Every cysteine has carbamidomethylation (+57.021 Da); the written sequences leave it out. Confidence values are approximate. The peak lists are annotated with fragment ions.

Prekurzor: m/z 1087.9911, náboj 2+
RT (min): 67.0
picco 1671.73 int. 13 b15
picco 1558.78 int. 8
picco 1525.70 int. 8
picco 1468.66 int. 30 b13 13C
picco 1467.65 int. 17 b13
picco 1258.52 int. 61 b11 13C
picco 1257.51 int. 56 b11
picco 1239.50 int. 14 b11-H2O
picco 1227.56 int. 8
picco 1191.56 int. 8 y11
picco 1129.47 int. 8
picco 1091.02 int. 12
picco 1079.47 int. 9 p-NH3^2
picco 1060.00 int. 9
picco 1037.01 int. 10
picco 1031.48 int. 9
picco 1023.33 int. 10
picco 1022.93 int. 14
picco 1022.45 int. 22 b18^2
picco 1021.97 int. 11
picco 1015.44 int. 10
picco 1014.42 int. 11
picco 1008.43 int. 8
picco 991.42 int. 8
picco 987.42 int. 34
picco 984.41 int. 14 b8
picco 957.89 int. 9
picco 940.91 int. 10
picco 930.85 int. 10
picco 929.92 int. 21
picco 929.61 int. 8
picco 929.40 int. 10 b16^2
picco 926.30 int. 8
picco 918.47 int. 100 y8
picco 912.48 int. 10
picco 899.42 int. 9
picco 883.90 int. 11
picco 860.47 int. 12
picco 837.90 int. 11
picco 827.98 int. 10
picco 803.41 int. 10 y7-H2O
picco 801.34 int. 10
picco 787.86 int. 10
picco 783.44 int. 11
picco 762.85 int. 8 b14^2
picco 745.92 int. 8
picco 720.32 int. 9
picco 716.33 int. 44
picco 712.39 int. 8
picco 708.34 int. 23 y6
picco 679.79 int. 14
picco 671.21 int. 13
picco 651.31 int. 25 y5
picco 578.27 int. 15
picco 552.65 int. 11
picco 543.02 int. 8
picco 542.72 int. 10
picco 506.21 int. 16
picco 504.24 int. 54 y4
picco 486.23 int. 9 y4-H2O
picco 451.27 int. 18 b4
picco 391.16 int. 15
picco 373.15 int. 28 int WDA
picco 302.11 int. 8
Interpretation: VTIHECDEGSEPLGFWDAL
Chance of being right: 90%
Monoisotopic mass: 2173.9626 Da; Precursor error: +2.3 ppm; Matched intensity: 50%; Bond coverage: 8 of 18; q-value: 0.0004; From protein: Supervillin (SVIL, O95425); Organism: Homo sapiens; Measured neutral mass: 2173.968 Da; Specificity: one end was not made by the enzyme

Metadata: In terms of species, the sample is from Homo sapiens. Sample conditions: strain: FreeStyle 293-F; material: cells; treatment: glucagon (1-29); dose: 1 µM; time: 10 min. Enzyme: trypsin.